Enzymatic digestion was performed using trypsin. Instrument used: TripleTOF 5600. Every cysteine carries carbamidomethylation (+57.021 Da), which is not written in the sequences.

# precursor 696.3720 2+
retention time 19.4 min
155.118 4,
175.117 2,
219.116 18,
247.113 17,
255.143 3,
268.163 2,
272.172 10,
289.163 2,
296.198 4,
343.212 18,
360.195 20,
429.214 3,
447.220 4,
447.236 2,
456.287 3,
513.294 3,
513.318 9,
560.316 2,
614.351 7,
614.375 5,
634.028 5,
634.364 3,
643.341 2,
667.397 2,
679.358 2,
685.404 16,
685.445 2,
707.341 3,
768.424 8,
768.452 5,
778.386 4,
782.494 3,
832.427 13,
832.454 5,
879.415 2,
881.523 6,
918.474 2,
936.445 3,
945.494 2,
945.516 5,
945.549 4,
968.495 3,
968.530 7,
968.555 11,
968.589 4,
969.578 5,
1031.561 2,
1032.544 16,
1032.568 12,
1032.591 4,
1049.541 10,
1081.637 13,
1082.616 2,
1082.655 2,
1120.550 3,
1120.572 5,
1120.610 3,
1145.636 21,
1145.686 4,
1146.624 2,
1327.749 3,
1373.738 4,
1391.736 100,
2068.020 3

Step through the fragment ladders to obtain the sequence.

For precursor m/z 696.3720 and charge 2+: neutral mass 1390.729 Da.

y ladder (C-terminus first), start = water + proton (19.018):
y1 175.117: +156.099 = R
y2 272.172: +97.055 = P
y3 343.212: +71.040 = A
y4 456.287: +113.075 = L/I
y5 513.318: +57.031 = G
y6 614.351: +101.033 = T
y7 685.404: +71.053 = A
y8 832.427: +147.023 = M(+15.99)
y9 945.516: +113.089 = L/I
y10 1032.544: +87.028 = S
y11 1145.636: +113.092 = L/I
Last y ion to MH+: 246.10 = perhaps M(+15.99) + V (order unknown)

Stepping through the b ions from the N-terminus, beginning from a proton (1.007):
b2 247.113: +246.106 = perhaps M(+15.99) + V (order unknown)
b3 360.195: +113.082 = L/I
b4 447.220: +87.025 = S
b5 560.316: +113.096 = L/I
b6 707.341: +147.025 = M(+15.99)
b7 778.386: +71.045 = A
b8 879.415: +101.029 = T
b9 936.445: +57.030 = G
b10 1049.541: +113.096 = L/I
b11 1120.572: +71.031 = A
Taking water and the last b ion from MH+ leaves 253.15 = perhaps P + R (order unknown)

What the steps support is <246.106>LSLM(ox)ATGLAPR; they leave the rest open. Mass does not tell L from I, so L stands for either.

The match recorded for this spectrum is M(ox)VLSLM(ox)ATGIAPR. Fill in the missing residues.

The gap of 246.106 is M(ox)V, calculated 246.104.
The peptide's calculated mass is 1390.731 Da.

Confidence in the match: confident, 99%
Fragment matches:
y1 175.117
y2 272.172
y3 343.212
y4 456.287
y5 513.318
y6 614.351
y7 685.404
y8 832.427
y9 945.516
y10 1032.544
y11 1145.636
b2 247.113
b3 360.195
b4 447.220
b5 560.316
b6 707.341
b7 778.386
b8 879.415
b9 936.445
b10 1049.541
b11 1120.572
y2-NH3 255.143
y7-H2O 667.397
y8-CH4SO 768.424
y9-CH4SO 881.523
y10-CH4SO 968.555
y11-CH4SO 1081.637
b3-CH4SO 296.198
b4-H2O 429.214
b6-CH4SO 643.341
b9-H2O 918.474
b10-H2O 1031.561
a2 219.116
a6 679.358
parent 1391.736
y11-CH4SO isotope 1082.655
y11 isotope 1146.624